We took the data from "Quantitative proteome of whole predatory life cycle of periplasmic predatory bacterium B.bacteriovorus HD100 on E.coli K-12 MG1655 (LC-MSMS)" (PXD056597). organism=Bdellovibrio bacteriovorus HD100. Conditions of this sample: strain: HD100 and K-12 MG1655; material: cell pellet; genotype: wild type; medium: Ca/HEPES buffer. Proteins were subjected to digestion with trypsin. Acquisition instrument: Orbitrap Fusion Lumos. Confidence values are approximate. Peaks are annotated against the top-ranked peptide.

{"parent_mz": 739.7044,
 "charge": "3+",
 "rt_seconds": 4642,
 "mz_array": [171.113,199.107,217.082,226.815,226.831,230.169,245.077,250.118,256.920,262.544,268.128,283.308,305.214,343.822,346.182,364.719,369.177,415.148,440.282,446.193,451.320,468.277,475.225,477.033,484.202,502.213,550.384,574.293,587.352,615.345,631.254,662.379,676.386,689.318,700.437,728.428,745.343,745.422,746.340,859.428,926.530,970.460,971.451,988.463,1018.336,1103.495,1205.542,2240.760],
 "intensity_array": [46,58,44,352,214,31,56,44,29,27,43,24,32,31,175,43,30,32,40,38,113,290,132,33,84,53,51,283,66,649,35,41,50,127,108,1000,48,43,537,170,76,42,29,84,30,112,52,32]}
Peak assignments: 346.182 [y3 +GNR], 475.225 [y4 +E], 574.293 [y5 +V], 689.318 [y6 +D], 746.340 [y7 +G], 859.428 [y8 +L], 988.463 [y9 +E], 1103.495 [y10 +D], 745.343 [y14++], 468.277 [b1 +(tmtpro)-Y], 615.345 [b2 +F], 728.428 [b3 +L], 926.530 [b5 +PT], 970.460 [y9-H2O], 440.282 [a1], 587.352 [a2], 700.437 [a3], 171.113 [internal LG], 199.107 [internal PT], 217.082 [internal TD], 245.077 [internal DE], 502.213 [internal PTSTD], 631.254 [internal PTSTDE], 305.214 [whole tag]
Proposed sequence: (tmtpro)-YFLPTSTDELGDVEGNR
Confidence: high
Close rivals: none found
Modifications: a TMTpro tag on the N-terminus; Elemental formula: C91[13C]7H150N22[15N]2O34; Calculated mass: 2216.0922 Da; Matched intensity: 74%; Protein match: Uncharacterized protein (Bd1104, Q6MNX3); Precursor neutral mass: 2216.091 Da; Order not fixed by the main ion series: P4-T5, S6-T7, G15-R17